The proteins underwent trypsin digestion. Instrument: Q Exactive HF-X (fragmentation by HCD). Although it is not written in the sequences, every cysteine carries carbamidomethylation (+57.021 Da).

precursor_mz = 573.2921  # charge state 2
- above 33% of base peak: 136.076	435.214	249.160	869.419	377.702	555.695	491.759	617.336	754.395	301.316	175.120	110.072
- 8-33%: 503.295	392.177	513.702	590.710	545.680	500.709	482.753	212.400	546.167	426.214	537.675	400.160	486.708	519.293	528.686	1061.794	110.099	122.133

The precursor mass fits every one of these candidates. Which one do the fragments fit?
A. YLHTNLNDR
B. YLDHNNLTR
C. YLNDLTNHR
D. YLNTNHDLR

Choose B, YLDHNNLTR. b and y ions matched: 4 for A, 9 for B, 5 for C and 4 for D.

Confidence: very high
Peak labels: 175.120 [y(1)]; 503.295 [y(4)]; 617.336 [y(5)]; 754.395 [y(6)]; 377.702 [y(6)^2]; 869.419 [y(7)]; 435.214 [y(7)^2]; 491.759 [y(8)^2]; 392.177 [b(3)]; 426.214 [y(7)-H2O^2]; 482.753 [y(8)-H2O^2]; 249.160 [a(2)]; 110.072 [imm. H]; 136.076 [imm. Y]